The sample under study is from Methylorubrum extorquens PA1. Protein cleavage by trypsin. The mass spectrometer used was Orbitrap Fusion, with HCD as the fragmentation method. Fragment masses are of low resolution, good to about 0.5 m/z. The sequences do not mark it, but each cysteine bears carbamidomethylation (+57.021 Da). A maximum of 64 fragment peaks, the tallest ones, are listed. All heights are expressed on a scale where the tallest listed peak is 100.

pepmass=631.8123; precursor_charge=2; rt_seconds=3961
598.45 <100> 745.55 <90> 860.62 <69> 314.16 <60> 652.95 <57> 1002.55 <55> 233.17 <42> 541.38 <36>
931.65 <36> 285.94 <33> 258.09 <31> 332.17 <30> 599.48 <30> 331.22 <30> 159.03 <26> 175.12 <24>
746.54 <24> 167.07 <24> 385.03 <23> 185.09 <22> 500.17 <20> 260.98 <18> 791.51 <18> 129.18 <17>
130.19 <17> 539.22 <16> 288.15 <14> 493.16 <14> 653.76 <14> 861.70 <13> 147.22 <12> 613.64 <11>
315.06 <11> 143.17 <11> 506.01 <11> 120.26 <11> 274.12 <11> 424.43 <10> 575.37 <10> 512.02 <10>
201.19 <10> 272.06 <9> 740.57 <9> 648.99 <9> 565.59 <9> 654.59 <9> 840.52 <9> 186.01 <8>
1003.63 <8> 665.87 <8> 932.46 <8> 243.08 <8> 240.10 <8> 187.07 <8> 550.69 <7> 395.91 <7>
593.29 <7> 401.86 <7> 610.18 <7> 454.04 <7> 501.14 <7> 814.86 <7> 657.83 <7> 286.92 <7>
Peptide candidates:
- EMAADFGPLGVR [0.99]
Formula: C55H87N15O17S; Precursor mass error: -1.9 ppm; Share of listed intensity explained: 56%; Cleavages seen: 9 of 11; Measured neutral mass: 1261.610 Da
Identified fragments: y6 = 598.45, y7 = 745.55, y8 = 860.62, b3-H2O = 314.16, y10 = 1002.55, a2 = 233.17, y5 = 541.38, y9 = 931.65, b3 = 332.17, y6 13C = 599.48, y3 = 331.22, y1 = 175.12, y7 13C = 746.54, b5-H2O = 500.17, b2 = 260.98, y8 13C = 861.70, imm. F = 120.26, y2 = 274.12, y10 13C = 1003.63, b9 = 932.46, b2-H2O = 243.08, b5-H2O 13C = 501.14